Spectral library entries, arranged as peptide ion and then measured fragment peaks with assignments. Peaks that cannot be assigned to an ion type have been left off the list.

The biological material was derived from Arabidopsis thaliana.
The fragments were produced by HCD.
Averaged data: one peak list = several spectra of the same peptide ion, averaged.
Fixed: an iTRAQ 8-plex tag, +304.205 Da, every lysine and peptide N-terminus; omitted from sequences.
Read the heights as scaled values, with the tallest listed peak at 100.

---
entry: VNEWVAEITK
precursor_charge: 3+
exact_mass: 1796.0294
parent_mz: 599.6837
msms:
  102.055: 11  # Imm-E
  159.091: 100  # Imm-W
  173.092: 7  # internal-AE-28
  201.087: 11  # internal-AE
  215.139: 8  # internal-IT
  305.209: 12  # whole tag
  376.282: 7  # a1
  404.277: 41  # b1
  451.314: 41  # y1
  518.319: 30  # b2
  552.362: 26  # y2
  619.368: 16  # a3
  647.363: 77  # b3
  665.448: 6  # y3
  805.447: 13  # a4
  833.441: 25  # b4
  932.508: 12  # b5
Confidence in the match: confident